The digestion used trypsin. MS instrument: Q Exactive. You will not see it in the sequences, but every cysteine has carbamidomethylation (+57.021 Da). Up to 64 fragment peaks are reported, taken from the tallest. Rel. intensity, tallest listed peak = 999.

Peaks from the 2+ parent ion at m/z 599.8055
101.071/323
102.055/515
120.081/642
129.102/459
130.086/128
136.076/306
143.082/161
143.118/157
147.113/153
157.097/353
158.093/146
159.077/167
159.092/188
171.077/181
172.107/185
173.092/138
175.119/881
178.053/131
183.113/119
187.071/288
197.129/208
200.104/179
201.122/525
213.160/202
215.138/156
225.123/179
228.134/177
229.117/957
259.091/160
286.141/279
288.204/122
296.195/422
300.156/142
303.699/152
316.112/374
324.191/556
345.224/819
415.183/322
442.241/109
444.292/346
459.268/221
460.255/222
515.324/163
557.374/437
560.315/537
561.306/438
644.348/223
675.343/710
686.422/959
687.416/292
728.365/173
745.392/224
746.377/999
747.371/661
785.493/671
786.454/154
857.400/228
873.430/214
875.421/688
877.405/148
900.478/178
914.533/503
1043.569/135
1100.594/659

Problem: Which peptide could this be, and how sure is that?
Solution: [-17.0265]-QLVEADTNGLR, 0.99

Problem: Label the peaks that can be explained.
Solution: 101.071 (Imm-Q), 102.055 (Imm-E), 158.093 (y1-NH3), 175.119 (y1), 197.129 (a2), 225.123 (b2), 288.204 (y2), 296.195 (a3), 300.156 (internal-VEA), 316.112 (internal-EAD), 324.191 (b3), 345.224 (y3), 415.183 (internal-VEAD), 442.241 (y4-NH3), 459.268 (y4), 560.315 (y5), 675.343 (y6), 728.365 (y7-H2O), 746.377 (y7), 875.421 (y8)

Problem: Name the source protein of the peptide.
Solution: Keratin, type I cuticular Ha2 (Krt32, Q62168), residues 152 to 162.